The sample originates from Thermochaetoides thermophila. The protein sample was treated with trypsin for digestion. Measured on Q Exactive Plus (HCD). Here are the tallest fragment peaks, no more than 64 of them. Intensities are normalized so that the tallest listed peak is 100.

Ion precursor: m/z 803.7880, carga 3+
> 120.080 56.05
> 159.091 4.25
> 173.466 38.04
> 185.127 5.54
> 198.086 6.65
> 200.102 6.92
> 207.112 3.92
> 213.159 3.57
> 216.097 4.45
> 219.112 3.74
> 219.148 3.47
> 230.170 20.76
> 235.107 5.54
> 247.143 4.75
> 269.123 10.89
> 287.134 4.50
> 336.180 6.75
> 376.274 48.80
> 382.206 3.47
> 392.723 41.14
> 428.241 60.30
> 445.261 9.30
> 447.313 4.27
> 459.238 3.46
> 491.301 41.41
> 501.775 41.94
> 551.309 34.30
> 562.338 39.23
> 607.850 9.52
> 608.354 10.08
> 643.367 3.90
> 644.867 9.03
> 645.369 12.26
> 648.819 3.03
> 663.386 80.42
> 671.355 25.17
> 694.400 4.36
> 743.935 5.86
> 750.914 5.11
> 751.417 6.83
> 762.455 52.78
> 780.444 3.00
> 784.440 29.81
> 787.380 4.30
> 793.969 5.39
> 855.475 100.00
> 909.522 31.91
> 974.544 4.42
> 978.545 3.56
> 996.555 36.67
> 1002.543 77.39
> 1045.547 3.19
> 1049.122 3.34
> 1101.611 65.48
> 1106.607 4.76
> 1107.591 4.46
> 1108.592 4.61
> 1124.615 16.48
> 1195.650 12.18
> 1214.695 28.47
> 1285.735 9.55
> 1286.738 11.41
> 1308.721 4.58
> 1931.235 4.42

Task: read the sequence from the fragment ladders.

Neutral mass 2408.342 Da (precursor m/z 803.7880, 3+).

y ions in order from the C-terminus, measured from water plus a proton (19.018):
y1 376.274: +357.256 = K(+229.16)
y2 491.301: +115.027 = D
y3 562.338: +71.037 = A
y4 663.386: +101.048 = T
y5 762.455: +99.069 = V
y6 909.522: +147.067 = F
y7 996.555: +87.033 = S
y8 1124.615: +128.060 = Q
y9 1195.650: +71.035 = A
From the last y ion up to MH+: 1213.70 = an open gap

b ladder (N-terminus first), start = proton (1.007):
b2 445.261: +444.254 = a gap, perhaps N + T, or Q + S, after taking off the terminal +229.16
b4 671.355: +226.094 = a gap, perhaps E + P
b5 784.440: +113.085 = L/I
b6 855.475: +71.035 = A
b7 1002.543: +147.068 = F
b8 1101.611: +99.068 = V
b9 1214.695: +113.084 = L/I
b10 1285.735: +71.040 = A

These singly charged ions give only part of the sequence: [gap 444.254][gap 226.094]LAFVLAQSFVTADK(+229.16). Read L as L or I.

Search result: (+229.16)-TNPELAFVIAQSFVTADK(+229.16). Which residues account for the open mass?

The gap of 444.254 is (+229.16)-TN, calculated 444.254.
The gap of 226.094 is PE, calculated 226.095.
Calculated mass 2408.336 Da; observed 2408.342 Da.

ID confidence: confident
Identified fragments: b6 (855.475), y4 (663.386), b7 (1002.543), b8 (1101.611), imm. F (120.080), y5 (762.455), y1 (376.274), y2 (491.301), y3 (562.338), y7 (996.555), y6 (909.522), b5 (784.440), b9 (1214.695), b4 (671.355), whole tag (230.170), y8 (1124.615), y4-H2O (645.369), y9 (1195.650), b10 isotope (1286.738), AQS-H2O internal (269.123), b10 (1285.735), b2 (445.261), AQ internal (200.102), QS-H2O internal (198.086), LA internal (185.127), SF internal (235.107), y8-H2O (1106.607), FV internal (247.143), y8-NH3 isotope (1108.592), AQS internal (287.134), y8-NH3 (1107.591), QS internal (216.097), a7 (974.544), SF-CO internal (207.112), AF internal (219.112), VI internal (213.159), y7-H2O (978.545), FV-CO internal (219.148)